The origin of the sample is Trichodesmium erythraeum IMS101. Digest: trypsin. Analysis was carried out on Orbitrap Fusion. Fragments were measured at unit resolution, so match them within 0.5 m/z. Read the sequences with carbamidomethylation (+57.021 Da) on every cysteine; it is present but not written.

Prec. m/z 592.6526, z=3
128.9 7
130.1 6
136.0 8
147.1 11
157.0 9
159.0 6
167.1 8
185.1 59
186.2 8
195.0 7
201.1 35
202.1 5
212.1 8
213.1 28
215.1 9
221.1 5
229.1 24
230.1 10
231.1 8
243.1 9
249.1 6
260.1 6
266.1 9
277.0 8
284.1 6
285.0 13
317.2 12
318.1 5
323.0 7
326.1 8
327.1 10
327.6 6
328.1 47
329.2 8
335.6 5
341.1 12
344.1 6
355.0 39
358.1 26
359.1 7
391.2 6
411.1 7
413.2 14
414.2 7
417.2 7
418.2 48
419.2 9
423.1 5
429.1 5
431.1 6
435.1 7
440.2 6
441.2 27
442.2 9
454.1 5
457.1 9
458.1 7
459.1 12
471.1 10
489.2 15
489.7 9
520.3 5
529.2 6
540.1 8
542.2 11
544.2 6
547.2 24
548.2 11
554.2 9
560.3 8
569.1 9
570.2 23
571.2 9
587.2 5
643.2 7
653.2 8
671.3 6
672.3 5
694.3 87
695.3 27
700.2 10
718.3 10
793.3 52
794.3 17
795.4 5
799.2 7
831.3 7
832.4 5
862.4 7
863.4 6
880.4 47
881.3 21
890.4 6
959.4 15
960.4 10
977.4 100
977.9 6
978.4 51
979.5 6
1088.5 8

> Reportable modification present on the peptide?
None to report.

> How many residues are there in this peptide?
A total of 16 residues.

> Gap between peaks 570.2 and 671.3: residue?
Measured gap 101.1 versus residue mass 101.0: a match to threonine (T).

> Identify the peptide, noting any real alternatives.
LVDLETQPSVFETGIK (very strong)

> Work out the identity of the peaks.
147.1 -> y(1) | 159.0 -> y(3)(2+) | 185.1 -> a(2) | 213.1 -> b(2) | 243.1 -> y(2)-NH3 | 260.1 -> y(2) | 317.2 -> y(3) | 328.1 -> b(3) | 413.2 -> a(4) | 418.2 -> y(4) | 419.2 -> y(4) 13C | 423.1 -> b(4)-H2O | 441.2 -> b(4) | 442.2 -> b(4) 13C | 489.2 -> y(9)(2+) | 529.2 -> y(5)-H2O | 542.2 -> a(5) or b(10)(2+) | 547.2 -> y(5) | 548.2 -> y(5) 13C | 570.2 -> b(5) | 571.2 -> b(5) 13C | 653.2 -> b(6)-H2O | 671.3 -> b(6) | 694.3 -> y(6) | 695.3 -> y(6) 13C | 793.3 -> y(7) | 794.3 -> y(7) 13C | 799.2 -> b(7) | 862.4 -> y(8)-H2O | 880.4 -> y(8) | 881.3 -> y(8) 13C | 959.4 -> y(9)-H2O | 960.4 -> y(9)-H2O 13C | 977.4 -> y(9) | 1088.5 -> y(10)-NH3

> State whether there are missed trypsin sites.
Zero missed sites.

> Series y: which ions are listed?
y1, y2, y3, y4, y5, y6, y7, y8 and y9.

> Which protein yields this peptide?
ATP synthase subunit beta (atpD, Q10Z38), residues 129 to 144.